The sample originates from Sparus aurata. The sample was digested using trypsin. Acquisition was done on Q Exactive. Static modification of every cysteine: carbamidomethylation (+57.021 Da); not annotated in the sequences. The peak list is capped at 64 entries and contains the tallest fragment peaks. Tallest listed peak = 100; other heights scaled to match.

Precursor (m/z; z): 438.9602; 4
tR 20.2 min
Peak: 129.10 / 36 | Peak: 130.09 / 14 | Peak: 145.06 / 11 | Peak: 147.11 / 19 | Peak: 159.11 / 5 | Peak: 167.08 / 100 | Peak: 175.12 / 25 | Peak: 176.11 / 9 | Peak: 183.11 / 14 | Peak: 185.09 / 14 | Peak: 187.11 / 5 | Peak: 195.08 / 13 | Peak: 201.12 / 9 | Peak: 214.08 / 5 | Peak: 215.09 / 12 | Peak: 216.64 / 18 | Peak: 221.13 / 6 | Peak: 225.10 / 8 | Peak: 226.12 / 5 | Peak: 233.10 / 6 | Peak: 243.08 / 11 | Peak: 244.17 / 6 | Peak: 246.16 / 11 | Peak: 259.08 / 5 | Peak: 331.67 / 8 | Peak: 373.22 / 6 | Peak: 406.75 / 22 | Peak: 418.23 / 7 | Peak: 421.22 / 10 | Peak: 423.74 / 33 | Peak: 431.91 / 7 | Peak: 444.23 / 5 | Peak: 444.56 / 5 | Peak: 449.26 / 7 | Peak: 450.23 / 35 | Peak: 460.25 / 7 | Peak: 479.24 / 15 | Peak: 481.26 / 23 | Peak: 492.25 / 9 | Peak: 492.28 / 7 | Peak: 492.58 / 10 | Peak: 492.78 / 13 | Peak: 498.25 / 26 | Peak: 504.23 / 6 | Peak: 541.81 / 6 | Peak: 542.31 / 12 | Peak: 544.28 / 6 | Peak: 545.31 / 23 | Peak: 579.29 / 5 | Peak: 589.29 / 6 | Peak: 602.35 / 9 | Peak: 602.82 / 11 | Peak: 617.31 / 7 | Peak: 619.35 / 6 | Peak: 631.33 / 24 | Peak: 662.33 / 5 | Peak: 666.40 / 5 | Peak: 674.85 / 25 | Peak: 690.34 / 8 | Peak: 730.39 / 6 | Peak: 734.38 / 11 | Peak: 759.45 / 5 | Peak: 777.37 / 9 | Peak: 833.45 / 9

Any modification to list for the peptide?
None.

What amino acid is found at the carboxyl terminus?
R, that is, arginine.

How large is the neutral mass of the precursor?
1751.812 Da; that is (m/z − 1.00728) times 4.

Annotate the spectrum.
175.12  y1 +R
216.64  y3(2+) +TR
373.22  y6(2+) +ALE
423.74  y7(2+) +T
481.26  y8(2+) +D
545.31  y9(2+) +K
602.82  y10(2+) +D
631.33  y11(2+) +G
421.22  y11(3+)
674.85  y12(2+) +S
450.23  y12(3+)
479.24  y13(3+) +S
498.25  y14(3+) +G
544.28  y4-NH3
243.08  b2-H2O
233.10  a2

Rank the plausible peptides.
EMGSSGDKDTALETRR (near certain)

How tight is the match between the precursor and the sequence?
+0.5 ppm, based on a calculated m/z of 438.9600.

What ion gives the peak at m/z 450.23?
That's y12(3+) at m/z 450.23, in other words the last 12 residues (SGDKDTALETRR), charge 3+.

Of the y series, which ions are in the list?
y1, y3, y6, y7, y8, y9, y10, y11, y12, y13 and y14.

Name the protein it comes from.
Bifunctional purine biosynthesis protein ATIC (ATIC, A0A671X2J0), residues 166 to 181.